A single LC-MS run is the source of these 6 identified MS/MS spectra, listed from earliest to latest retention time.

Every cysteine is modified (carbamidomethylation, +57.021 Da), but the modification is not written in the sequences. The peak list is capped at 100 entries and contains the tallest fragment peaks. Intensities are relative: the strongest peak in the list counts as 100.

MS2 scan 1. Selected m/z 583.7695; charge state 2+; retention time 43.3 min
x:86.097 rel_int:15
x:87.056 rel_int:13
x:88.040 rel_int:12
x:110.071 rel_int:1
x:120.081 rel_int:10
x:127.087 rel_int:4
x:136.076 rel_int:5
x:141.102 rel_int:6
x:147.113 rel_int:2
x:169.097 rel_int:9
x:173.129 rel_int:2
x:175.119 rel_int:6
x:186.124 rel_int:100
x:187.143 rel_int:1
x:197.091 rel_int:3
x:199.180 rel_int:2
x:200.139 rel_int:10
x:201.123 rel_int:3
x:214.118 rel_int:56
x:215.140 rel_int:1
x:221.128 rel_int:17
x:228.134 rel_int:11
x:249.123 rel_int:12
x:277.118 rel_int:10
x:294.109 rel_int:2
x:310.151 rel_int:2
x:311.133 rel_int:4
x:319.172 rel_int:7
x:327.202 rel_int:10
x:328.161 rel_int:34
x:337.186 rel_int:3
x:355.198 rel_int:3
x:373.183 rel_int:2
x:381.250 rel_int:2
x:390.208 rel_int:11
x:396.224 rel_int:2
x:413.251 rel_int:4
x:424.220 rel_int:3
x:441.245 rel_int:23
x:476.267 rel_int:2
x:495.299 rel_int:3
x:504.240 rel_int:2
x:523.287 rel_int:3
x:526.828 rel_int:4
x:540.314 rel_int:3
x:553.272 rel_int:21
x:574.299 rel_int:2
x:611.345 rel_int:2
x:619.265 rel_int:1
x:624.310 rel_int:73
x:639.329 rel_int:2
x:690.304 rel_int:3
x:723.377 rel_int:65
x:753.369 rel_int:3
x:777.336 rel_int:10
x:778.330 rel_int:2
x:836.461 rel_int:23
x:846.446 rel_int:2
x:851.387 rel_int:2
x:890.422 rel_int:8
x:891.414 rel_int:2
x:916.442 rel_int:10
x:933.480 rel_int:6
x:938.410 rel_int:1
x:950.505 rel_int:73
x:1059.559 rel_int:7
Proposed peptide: FEISADDVDR (very likely)
Chemical formula: C49H75N13O20
Precursor error: -0.6 ppm
Source protein: Slr1258 protein (slr1258, P73798)
Protein positions: 135-144
Explained peaks: 86.097 [imm L/I], 249.123 [a2], 88.040 [imm D], 777.336 [y7], 277.118 [b2], 120.081 [imm F], 890.422 [y8], 175.119 [y1], 690.304 [y6], 778.330 [b7], 504.240 [y4], 619.265 [y5]
Likely co-fragmented peptide: NVNLVAYAGSR/2 at m/z 582.31, with 214.118 [b2], 319.172 [y3], 328.161 [b3], 390.208 [y4], 441.245 [b4], 540.314 [b5], 553.272 [y5], 624.310 [y6], 723.377 [y7], 836.461 [y8], 950.505 [y9]

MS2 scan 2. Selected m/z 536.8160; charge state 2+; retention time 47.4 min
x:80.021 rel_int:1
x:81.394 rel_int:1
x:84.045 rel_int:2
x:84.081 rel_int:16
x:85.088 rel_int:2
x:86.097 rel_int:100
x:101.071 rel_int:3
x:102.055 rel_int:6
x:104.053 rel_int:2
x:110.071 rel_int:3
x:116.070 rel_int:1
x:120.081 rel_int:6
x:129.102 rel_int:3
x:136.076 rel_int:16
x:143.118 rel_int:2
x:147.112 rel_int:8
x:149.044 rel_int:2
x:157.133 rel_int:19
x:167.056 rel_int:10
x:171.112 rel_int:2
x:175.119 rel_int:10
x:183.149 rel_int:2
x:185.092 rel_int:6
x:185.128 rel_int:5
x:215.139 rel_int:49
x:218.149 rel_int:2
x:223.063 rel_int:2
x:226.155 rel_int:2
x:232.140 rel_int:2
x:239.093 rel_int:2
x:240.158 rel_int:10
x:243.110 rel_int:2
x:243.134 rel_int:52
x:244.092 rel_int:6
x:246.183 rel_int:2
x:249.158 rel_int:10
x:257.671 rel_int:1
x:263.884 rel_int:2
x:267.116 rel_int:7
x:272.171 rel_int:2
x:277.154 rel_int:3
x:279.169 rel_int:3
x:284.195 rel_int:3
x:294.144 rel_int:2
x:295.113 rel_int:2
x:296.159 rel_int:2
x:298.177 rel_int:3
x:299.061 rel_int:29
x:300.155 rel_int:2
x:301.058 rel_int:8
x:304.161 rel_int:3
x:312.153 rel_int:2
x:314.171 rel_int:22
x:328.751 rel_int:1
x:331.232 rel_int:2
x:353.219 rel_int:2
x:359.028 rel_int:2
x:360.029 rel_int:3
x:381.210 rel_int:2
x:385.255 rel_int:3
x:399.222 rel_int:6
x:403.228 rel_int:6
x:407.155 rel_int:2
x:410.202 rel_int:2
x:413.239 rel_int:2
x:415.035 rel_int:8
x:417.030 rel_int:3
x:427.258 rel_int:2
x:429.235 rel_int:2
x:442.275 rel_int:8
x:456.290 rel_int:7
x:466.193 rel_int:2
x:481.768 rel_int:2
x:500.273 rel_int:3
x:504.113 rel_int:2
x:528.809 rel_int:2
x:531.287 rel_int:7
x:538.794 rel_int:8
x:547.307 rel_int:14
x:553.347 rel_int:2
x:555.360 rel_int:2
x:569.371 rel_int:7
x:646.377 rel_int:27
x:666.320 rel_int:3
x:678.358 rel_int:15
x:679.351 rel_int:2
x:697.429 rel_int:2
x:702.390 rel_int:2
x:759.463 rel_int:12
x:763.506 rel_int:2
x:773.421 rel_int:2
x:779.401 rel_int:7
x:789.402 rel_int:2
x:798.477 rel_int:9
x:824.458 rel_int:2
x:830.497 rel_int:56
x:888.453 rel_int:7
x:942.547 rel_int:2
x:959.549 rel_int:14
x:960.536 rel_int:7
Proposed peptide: IEAIVSEIAK (near certain)
Chemical formula: C48H85N11O16
Precursor error: -0.1 ppm
Source protein: Slr1870 protein (slr1870, P73622)
Protein positions: 22-31
Explained peaks: 86.097 [imm L/I], 830.497 [y8], 243.134 [b2], 215.139 [a2], 646.377 [y6], 314.171 [b3], 157.133 [AI-CO internal], 84.081 [imm K-NH3], 547.307 [y5], 959.549 [y9], 759.463 [y7], 147.112 [y1], 102.055 [imm E], 185.128 [AI internal], 129.102 [y1-H2O], 284.195 [AIV internal], 331.232 [y3], 218.149 [y2], 84.045 [imm E-H2O], 429.235 [IVSE internal], 427.258 [b4], 296.159 [b3-H2O], 413.239 [EAIV internal]

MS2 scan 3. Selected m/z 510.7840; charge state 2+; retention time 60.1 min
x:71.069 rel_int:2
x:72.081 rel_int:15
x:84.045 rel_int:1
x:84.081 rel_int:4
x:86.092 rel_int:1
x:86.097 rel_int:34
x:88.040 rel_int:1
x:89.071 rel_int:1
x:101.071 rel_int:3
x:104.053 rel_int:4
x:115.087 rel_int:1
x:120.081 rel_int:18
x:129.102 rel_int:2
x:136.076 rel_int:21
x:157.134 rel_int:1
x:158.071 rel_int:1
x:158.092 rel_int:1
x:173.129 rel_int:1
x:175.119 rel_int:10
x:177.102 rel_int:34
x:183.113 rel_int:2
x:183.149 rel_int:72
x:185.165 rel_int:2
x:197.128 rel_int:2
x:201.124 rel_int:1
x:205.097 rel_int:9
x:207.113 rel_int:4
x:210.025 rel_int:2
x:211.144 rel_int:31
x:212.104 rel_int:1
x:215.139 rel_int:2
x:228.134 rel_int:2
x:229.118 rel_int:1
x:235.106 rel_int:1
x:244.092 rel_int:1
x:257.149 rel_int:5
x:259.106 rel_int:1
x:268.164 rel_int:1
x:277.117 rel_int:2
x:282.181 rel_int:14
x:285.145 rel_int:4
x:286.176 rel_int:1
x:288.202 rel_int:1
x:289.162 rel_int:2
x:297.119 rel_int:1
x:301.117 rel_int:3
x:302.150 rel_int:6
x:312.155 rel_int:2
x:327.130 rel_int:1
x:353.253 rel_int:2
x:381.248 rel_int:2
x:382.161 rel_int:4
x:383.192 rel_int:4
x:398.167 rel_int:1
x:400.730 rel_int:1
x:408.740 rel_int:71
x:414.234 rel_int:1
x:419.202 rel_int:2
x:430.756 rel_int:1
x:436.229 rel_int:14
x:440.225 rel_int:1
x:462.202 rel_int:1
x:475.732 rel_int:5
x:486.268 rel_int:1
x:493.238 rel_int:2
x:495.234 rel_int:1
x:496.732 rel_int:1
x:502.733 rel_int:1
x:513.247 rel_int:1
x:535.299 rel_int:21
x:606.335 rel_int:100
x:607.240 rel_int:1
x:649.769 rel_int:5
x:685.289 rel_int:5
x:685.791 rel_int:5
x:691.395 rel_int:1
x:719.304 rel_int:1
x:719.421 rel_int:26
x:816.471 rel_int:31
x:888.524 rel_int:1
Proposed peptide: GFPIAVFNR (near certain)
Chemical formula: C49H73N13O11
Precursor error: -1.8 ppm
Source protein: 6-phosphogluconate dehydrogenase, decarboxylating (gnd, P52208)
Protein positions: 33-41
Explained peaks: 606.335 [y5], 183.149 [PI-CO internal], 408.740 [y7++], 177.102 [a2], 86.097 [imm L/I], 211.144 [PI internal], 816.471 [y7], 719.421 [y6], 535.299 [y4], 120.081 [imm F], 72.081 [imm V], 282.181 [PIA internal], 436.229 [y3], 175.119 [y1], 205.097 [b2], 302.150 [b3], 289.162 [y2], 381.248 [PIAV internal], 419.202 [y3-NH3], 486.268 [b5], 158.092 [y1-NH3]

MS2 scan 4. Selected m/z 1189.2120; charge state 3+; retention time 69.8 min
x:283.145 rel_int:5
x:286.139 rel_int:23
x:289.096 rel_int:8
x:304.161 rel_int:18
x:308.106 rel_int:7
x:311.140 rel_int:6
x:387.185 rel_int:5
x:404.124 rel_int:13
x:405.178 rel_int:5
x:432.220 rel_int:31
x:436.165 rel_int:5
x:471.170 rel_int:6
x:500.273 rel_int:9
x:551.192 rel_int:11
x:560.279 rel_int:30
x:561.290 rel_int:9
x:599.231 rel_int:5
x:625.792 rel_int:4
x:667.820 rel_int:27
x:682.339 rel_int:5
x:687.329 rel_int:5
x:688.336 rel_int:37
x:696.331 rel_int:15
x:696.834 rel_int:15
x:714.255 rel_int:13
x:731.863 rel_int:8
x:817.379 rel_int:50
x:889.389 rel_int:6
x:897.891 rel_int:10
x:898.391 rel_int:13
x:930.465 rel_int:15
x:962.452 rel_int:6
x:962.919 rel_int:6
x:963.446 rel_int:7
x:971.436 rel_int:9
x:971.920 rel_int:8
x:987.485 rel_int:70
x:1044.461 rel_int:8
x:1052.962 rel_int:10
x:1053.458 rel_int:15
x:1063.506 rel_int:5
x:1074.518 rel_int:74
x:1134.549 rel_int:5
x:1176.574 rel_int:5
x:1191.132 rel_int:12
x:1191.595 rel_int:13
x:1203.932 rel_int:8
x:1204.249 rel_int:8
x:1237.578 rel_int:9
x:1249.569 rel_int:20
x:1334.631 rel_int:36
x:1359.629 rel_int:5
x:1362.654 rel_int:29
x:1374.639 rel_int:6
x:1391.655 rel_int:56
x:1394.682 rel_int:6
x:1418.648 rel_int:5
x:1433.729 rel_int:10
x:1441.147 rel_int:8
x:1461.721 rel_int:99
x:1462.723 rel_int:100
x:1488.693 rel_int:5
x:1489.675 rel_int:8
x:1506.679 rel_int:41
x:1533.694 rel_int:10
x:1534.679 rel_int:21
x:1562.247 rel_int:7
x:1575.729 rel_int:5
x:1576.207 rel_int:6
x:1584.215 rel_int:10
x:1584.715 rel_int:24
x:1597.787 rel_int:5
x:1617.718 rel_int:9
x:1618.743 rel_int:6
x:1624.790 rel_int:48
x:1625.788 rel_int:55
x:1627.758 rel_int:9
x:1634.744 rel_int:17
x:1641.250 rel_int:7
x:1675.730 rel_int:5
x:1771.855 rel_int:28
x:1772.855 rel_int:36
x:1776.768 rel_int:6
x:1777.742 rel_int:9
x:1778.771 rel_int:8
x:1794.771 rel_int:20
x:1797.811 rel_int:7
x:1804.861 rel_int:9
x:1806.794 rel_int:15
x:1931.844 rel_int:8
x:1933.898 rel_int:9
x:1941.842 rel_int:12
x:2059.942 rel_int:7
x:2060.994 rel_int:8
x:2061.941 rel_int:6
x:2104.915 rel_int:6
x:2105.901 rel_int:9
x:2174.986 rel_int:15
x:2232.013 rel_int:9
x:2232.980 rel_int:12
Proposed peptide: GDILTGEYREDLVYFCQDGPYSGLEQQQER (near certain)
Chemical formula: C154H229N41O55S
Precursor error: +1.1 ppm
Source protein: Slr1852 protein (slr1852, P73603)
Protein positions: 76-105
Explained peaks: 1462.723 [b13 iso1], 1461.721 [b13], 1074.518 [y9], 987.485 [y8], 1391.655 [y12], 1625.788 [b14 iso1], 817.379 [y6], 1624.790 [b14], 1506.679 [y13], 688.336 [y5], 1334.631 [y11], 1772.855 [b15 iso1], 432.220 [y3], 560.279 [y4], 1362.654 [b12], 1771.855 [b15], 667.820 [y11++], 1584.715 [y26++ iso1], 286.139 [b3], 1794.771 [y15], 1249.569 [b11], 304.161 [y2], 1634.744 [y14], 930.465 [y7], 1053.458 [y17++ iso1], 2174.986 [b18], 696.834 [y12++ iso1], 696.331 [y12++], 404.124 [CQD internal], 898.391 [y15++ iso1], 1941.842 [y16], 551.192 [FCQD internal], 1533.694 [y25++], 1433.729 [a13], 897.891 [y15++], 1052.962 [y17++], 1584.215 [y26++], 500.273 [b5], 1777.742 [y15-NH3], 1237.578 [y10], 1617.718 [y14-NH3], 2105.901 [y17 iso1], 2232.013 [b19], 289.096 [CQ internal], 308.106 [FC internal], 2059.942 [b17], 1374.639 [y12-NH3], 1776.768 [y15-H2O], 962.919 [y16-NH3++], 2104.915 [y17], 471.170 [YFC internal], 311.140 [YF internal], 1134.549 [b10], 687.329 [y12-H2O++], 283.145 [YF-CO internal], 405.178 [GPYS internal], 387.185 [SGLE internal], 436.165 [FCQ internal], 599.231 [YFCQ internal]

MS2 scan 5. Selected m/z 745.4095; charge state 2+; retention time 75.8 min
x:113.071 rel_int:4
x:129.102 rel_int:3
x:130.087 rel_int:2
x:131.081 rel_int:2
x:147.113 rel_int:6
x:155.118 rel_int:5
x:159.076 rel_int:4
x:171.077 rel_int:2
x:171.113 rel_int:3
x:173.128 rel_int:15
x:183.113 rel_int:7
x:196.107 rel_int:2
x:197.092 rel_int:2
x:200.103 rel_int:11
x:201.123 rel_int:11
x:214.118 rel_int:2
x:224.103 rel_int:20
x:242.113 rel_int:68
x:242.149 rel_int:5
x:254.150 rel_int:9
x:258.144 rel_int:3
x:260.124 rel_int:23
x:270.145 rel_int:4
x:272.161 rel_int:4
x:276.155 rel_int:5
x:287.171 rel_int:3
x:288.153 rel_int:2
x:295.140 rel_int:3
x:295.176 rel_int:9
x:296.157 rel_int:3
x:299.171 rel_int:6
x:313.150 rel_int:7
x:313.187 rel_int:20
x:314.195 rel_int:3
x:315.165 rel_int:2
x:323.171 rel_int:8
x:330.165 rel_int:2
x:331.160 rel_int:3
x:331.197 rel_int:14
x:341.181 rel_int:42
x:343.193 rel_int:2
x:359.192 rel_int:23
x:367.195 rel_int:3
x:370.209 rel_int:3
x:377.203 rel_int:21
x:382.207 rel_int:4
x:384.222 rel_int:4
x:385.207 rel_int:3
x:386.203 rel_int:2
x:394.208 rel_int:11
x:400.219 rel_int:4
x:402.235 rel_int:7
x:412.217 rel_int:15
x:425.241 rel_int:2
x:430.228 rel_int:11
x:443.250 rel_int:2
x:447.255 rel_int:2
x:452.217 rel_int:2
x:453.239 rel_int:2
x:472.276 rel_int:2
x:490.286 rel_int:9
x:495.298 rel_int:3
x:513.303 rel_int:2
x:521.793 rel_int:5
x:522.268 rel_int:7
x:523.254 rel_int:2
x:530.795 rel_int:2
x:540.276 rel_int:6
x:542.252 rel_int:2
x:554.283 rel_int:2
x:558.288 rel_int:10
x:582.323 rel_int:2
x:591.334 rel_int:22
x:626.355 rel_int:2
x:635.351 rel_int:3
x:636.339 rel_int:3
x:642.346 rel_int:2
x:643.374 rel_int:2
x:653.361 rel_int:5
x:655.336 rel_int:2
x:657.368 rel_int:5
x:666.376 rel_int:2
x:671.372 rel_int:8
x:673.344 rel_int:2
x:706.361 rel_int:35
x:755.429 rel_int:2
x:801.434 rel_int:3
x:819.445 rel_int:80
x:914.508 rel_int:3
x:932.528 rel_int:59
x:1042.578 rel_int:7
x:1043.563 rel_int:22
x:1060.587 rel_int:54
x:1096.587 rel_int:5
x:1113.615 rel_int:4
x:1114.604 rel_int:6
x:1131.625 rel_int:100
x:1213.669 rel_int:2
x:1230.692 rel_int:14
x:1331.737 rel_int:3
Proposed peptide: ASTVAQIIDTLTEK (near certain)
Chemical formula: C64H112N16O24
Precursor error: +0.6 ppm
Source protein: ATP synthase subunit alpha (atpA, P27179)
Protein positions: 203-216
Explained peaks: 1131.625 [y10], 819.445 [y7], 242.113 [b3-H2O], 932.528 [y8], 1060.587 [y9], 341.181 [b4-H2O], 706.361 [y6], 260.124 [b3], 359.192 [b4], 591.334 [y5], 1043.563 [y9-NH3], 377.203 [y3], 313.187 [AQI internal], 412.217 [b5-H2O], 173.128 [TV-CO internal], 1230.692 [y11], 331.197 [a4], 201.123 [TV internal], 200.103 [AQ internal], 430.228 [b5], 558.288 [b6], 254.150 [TVA-H2O internal], 490.286 [y4], 671.372 [b7], 183.113 [TV-H2O internal], 1042.578 [y9-H2O], 402.235 [a5], 1114.604 [y10-NH3], 299.171 [VAQ internal], 147.113 [y1], 540.276 [b6-H2O], 1096.587 [b11-NH3], 657.368 [y12-H2O++], 521.793 [y9-H2O++], 242.149 [QI internal], 276.155 [y2], 653.361 [b7-H2O], 270.145 [STV-H2O internal], 159.076 [b2], 272.161 [TVA internal], 1113.615 [b11], 400.219 [TVAQ internal], 258.144 [y2-H2O], 1331.737 [y12], 171.113 [VA internal], 801.434 [y7-H2O], 129.102 [y1-H2O], 472.276 [y4-H2O], 288.153 [STV internal], 131.081 [a2], 130.087 [y1-NH3], 443.250 [IIDT internal], 643.374 [a7], 530.795 [y9++], 1213.669 [y11-NH3], 330.165 [IDT internal], 666.376 [y12++]

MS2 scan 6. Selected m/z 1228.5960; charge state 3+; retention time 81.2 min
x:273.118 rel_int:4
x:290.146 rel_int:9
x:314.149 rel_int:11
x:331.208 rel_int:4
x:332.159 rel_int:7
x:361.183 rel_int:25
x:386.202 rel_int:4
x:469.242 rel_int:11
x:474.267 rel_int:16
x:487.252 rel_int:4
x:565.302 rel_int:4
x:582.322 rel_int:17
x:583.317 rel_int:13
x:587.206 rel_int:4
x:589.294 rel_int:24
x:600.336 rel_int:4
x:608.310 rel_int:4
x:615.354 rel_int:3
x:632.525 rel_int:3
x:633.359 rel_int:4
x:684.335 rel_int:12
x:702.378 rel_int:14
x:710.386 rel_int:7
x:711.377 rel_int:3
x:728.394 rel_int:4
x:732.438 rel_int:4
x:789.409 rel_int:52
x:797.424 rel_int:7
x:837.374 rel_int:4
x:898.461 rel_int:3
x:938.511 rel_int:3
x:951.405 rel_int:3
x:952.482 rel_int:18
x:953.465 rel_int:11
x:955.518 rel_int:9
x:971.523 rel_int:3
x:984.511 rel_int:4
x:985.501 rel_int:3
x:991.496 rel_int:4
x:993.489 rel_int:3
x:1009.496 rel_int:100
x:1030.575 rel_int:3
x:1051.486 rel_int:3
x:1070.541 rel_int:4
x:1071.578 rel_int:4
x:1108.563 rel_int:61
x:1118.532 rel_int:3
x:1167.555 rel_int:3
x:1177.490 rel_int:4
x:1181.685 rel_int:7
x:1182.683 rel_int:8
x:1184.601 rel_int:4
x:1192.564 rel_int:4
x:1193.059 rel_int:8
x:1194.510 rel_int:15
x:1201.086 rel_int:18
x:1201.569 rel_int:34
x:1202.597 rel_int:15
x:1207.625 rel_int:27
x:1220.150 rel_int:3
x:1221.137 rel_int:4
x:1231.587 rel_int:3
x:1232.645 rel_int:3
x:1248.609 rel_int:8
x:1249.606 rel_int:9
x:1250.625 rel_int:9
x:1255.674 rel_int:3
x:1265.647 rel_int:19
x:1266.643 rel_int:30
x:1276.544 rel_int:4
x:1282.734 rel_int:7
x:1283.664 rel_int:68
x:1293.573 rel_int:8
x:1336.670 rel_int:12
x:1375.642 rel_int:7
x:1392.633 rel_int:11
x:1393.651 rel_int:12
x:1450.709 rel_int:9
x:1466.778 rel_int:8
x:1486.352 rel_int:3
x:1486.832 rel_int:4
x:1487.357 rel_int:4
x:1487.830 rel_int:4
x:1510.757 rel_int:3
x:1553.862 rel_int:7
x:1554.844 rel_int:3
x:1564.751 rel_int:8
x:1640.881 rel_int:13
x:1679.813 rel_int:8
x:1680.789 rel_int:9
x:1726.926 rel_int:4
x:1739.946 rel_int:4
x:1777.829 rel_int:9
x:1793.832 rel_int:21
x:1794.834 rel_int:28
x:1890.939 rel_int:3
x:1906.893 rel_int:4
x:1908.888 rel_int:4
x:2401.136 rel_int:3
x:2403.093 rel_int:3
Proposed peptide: TGNLTIGANLDNVPFSYINDNNEVVGYSIDIADR (near certain)
Chemical formula: C160H247N43O57
Precursor error: -2.4 ppm
Source protein: Sll1762 protein (sll1762, P73643)
Protein positions: 117-150
Explained peaks: 1009.496 [y9], 1283.664 [b13], 1108.563 [y10], 789.409 [y7], 1266.643 [b13-NH3], 1794.834 [y16 iso1], 1207.625 [y11], 361.183 [y3], 589.294 [y5], 1793.832 [y16], 1265.647 [b13-H2O], 952.482 [y8], 1201.086 [y21++], 582.322 [b6-H2O], 474.267 [y4], 702.378 [y6], 583.317 [b6-NH3], 1336.670 [y12], 469.242 [b5-H2O], 314.149 [PFS-H2O internal], 290.146 [y2], 1450.709 [y13], 955.518 [b10], 1564.751 [y14], 1679.813 [y15], 1193.059 [y21-NH3++ iso1], 332.159 [PFS internal], 710.386 [b8-H2O], 386.202 [b4], 1906.893 [y17], 1192.564 [y21-NH3++], 273.118 [b3], 487.252 [b5], 1070.541 [b11], 600.336 [b6], 608.310 [PFSYI internal], 1184.601 [b12], 991.496 [y9-H2O], 728.394 [b8], 1167.555 [b12-NH3], 1890.939 [b18], 2401.136 [y21], 711.377 [b8-NH3], 1510.757 [b15-NH3]

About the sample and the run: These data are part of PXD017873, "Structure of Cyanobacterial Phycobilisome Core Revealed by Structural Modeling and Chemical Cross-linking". The sample originates from Synechocystis sp. PCC 6803 substr. GT-S. The protein sample was treated with trypsin for digestion. Acquisition instrument: Q Exactive HF.